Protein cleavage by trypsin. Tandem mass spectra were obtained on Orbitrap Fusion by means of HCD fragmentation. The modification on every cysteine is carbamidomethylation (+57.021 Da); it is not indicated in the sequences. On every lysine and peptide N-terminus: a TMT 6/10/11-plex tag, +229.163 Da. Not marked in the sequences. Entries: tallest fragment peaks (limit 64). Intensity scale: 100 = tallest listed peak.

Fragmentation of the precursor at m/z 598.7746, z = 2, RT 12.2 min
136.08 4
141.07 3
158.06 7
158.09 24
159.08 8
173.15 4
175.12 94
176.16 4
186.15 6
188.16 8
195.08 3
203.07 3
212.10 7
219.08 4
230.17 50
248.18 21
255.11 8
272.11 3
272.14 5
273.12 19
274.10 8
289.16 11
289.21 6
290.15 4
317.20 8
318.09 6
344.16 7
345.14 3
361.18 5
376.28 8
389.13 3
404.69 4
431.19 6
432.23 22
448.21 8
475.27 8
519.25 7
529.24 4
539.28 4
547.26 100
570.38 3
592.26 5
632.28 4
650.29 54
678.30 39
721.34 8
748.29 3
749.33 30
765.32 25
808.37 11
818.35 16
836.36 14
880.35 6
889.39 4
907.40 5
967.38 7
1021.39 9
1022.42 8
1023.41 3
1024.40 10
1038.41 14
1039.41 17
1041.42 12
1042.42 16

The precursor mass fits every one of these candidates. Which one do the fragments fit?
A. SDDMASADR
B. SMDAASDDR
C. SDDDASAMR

(A)
For the b and y ions, the match counts are 16 for A, 6 for B and 8 for C.

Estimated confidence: near certain
Explained peaks: 141.07: AS-H2O internal, 158.09: y1-NH3, 159.08: AS internal, 175.12: y1, 230.17: intact tag, 272.14: y2-H2O, 273.12: y2-NH3, 274.10: SAD internal, 289.21: a1, 290.15: y2, 317.20: b1, 344.16: y3-NH3, 345.14: ASAD internal, 361.18: y3, 431.19: y4-NH3, 432.23: b2, 448.21: y4, 519.25: y5, 529.24: b3-H2O, 547.26: b3, 632.28: y6-H2O, 650.29: y6, 678.30: b4, 721.34: a5, 748.29: y7-NH3, 749.33: b5, 765.32: y7, 808.37: a6, 818.35: b6-H2O, 836.36: b6, 880.35: y8, 889.39: b7-H2O, 907.40: b7, 1022.42: b8